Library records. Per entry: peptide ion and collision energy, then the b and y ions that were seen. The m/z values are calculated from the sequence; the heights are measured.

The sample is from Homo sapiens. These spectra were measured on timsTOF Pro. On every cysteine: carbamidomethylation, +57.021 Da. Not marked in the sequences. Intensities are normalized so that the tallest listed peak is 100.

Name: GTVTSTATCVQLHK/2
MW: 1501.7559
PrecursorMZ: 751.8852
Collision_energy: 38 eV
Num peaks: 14
284.172 84 y2
359.193 54 b4
397.256 87 y3
446.225 76 b5
525.314 58 y4
547.272 30 b6
624.383 66 y5
719.357 51 b8
784.413 28 y6
885.461 100 y7
956.498 29 y8
1057.546 15 y9
1144.578 14 y10
1245.626 65 y11